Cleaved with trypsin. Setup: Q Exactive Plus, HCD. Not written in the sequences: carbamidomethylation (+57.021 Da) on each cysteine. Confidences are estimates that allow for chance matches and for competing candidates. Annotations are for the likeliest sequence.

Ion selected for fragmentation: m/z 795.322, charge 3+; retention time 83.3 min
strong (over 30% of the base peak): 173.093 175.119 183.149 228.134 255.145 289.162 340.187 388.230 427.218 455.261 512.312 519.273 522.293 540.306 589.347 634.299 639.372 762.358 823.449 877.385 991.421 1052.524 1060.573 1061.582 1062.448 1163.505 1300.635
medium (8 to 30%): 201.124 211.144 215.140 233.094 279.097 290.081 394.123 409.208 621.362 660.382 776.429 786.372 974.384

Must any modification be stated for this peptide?
No, there is none to report.

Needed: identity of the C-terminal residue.
Arginine (R)

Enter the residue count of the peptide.
It contains 20 residues.

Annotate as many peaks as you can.
175.119 y(1) | 289.162 y(2) | 388.230 y(3) | 519.273 y(4) | 634.299 y(5) | 762.358 y(6) | 877.385 y(7) | 991.421 y(8) | 1062.448 y(9) | 1163.505 y(10) | 279.097 b(2) | 394.123 b(3)

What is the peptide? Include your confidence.
YDDSEMFTTMTANDQDMVNR, 99%

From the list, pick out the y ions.
y1, y2, y3, y4, y5, y6, y7, y8, y9 and y10.

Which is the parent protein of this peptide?
Uncharacterized protein (GL50803_005883, A8BKV3, Giardia intestinalis), residues 283 to 302.

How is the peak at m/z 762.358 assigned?
The annotation at m/z 762.358 is y(6), which stands for the last 6 residues (QDMVNR), charge 1+.